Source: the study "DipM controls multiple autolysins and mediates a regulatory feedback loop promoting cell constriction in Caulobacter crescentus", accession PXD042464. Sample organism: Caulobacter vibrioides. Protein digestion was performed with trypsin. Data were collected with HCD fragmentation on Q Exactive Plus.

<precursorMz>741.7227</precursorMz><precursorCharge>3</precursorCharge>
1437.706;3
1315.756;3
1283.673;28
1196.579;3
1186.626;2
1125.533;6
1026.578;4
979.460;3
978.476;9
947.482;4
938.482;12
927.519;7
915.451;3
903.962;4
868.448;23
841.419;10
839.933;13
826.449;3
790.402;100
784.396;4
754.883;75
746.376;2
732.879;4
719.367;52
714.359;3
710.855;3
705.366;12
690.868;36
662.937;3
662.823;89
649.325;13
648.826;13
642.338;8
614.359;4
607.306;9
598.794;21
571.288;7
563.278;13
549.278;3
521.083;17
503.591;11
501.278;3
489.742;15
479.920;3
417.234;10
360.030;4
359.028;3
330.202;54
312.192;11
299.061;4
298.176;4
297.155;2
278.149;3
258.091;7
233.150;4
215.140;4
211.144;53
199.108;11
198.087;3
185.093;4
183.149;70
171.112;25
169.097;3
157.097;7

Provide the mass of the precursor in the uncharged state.
Subtract 1.00728 from the m/z and multiply the result by 3: 2222.146 Da.

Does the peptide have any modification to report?
No.

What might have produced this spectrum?
1) LRDADAAAGHFAQIAAVGASPIT (confidence 0.99)

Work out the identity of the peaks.
157.097 int. VG, 171.112 int. AV, 183.149 int. PI-CO, 185.093 int. SP, 211.144 int. PI, 215.140 y2-H2O, 233.150 y2, 298.176 int. SPI, 312.192 y3-H2O, 330.202 y3, 417.234 y4, 489.742 b10++, 563.278 b11++, 571.288 b5, 598.794 b12++, 662.823 b13++, 710.855 b14-NH3++, 719.367 b14++, 746.376 b15-NH3++, 754.883 b15++, 784.396 b8, 790.402 b16++, 839.933 b17++, 841.419 b9, 868.448 b18++, 903.962 b19++, 938.482 b20-H2O++, 947.482 b20++, 978.476 b10, 1125.533 b11, 1196.579 b12

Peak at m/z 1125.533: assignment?
The ion at m/z 1125.533 is b11, corresponding to the first 11 residues (LRDADAAAGHF), charge 1+.